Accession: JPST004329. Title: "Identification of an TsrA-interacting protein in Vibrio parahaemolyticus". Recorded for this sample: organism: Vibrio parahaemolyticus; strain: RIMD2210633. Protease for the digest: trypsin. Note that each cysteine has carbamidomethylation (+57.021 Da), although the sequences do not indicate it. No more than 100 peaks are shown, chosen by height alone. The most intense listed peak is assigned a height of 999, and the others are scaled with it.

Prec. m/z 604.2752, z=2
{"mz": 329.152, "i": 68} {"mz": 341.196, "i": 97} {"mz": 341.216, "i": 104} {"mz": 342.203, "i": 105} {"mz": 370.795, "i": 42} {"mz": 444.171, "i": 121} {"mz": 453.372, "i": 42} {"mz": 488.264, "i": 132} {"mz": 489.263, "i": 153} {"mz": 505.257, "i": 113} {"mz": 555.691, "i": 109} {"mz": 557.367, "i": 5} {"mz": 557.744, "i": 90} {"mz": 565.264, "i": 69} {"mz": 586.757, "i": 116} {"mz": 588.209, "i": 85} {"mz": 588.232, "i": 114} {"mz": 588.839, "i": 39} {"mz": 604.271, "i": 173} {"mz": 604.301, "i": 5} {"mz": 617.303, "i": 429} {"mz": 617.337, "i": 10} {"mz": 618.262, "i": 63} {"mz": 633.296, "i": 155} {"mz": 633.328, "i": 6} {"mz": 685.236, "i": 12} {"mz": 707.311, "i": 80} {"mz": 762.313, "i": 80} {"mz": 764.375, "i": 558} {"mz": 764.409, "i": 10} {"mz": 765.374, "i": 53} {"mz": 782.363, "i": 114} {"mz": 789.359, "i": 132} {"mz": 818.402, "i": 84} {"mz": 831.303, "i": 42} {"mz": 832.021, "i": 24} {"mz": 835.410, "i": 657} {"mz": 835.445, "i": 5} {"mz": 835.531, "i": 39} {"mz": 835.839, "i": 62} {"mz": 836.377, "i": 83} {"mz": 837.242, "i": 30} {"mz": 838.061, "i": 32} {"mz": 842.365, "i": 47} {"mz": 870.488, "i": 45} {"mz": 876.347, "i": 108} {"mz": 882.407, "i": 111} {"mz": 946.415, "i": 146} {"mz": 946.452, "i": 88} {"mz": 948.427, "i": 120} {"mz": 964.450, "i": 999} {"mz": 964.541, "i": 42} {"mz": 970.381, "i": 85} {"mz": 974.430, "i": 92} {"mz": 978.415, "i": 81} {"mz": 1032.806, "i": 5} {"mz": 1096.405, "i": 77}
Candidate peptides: {"DQEAFEFHGK": 0.99}
Modified residues: none
Chemical formula: C54H74N14O18
Calculated monoisotopic mass: 1206.5306 Da
Residues the ladder does not order: D1-Q2, H8-K10
Annotated peaks:
* 341.196 = y3
* 444.171 = b4
* 488.264 = y4
* 604.271 = precursor++
* 617.303 = y5
* 764.375 = y6
* 765.374 = y6 13C
* 835.410 = y7
* 946.452 = y8-H2O
* 964.450 = y8